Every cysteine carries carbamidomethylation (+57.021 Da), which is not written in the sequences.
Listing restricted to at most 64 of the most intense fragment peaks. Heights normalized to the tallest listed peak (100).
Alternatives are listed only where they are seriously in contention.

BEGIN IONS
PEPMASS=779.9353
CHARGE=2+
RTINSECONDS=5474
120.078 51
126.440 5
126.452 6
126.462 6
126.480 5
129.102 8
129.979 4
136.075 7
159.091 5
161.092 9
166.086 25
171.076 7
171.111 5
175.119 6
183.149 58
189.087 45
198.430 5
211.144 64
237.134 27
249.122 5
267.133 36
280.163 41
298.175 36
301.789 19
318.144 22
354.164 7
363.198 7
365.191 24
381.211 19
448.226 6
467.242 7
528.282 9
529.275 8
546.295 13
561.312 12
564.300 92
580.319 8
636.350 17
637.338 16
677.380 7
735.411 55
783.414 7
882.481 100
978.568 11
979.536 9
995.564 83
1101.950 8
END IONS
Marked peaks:
ion	m/z
y1	166.09
y2	267.13
y3	354.16
y4	467.24
y5	564.30
y6	677.38
b2	237.13
b3	365.19
b6	636.35
b7	735.41
b8	882.48
b9	995.56
y2-H2O	249.12
y5-H2O	546.30
b4-H2O	448.23
b5-H2O	561.31
int(ST-CO)	161.09
int(ST-H2O)	171.08
int(IG)	171.11
int(LP-CO)	183.15
int(ST)	189.09
int(LP)	211.14
int(PLS-H2O)	280.16
int(PLS)	298.18
immonium F	120.08
Likeliest peptide: VHQTIGVFLPLSTF
P(correct): 99%
Mods: none | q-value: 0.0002 | Protein: Uncharacterized protein (SMACR_00137, A0A8S8ZMI0) | Position in protein: 223-236 | Species: Sordaria macrospora | Termini: one end was not made by the enzyme

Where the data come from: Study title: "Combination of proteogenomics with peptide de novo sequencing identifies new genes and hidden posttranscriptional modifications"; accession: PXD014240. In terms of species, the sample is from Sordaria macrospora. Conditions of this sample: strain: R19027 (wild type); genotype: wild type; genome: PRJNA391581; material: mycelium; time: 7 days; medium: BMM liquid medium; method: trypsin digestion, pH 8. The protease used was trypsin.